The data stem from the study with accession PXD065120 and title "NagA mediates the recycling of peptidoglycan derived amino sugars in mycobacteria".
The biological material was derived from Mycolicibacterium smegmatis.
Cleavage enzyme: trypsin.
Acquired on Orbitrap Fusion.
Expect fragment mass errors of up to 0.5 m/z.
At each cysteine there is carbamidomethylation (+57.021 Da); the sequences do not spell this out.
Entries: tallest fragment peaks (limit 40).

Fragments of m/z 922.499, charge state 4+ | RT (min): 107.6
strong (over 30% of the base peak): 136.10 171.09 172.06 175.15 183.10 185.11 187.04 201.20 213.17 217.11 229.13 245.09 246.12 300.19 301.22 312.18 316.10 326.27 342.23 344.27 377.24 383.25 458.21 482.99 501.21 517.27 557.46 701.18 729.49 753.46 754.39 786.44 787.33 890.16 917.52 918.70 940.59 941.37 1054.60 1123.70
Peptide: GKLGSEPAVVALIAEGENDAVPFVVAVNPAAQDLGLR
Probability correct: 0.60
Runners-up: nothing close
Fragment annotation:
mz,ion
175.15,y1
458.21,y4
701.18,y6
940.59,y9
1054.60,y10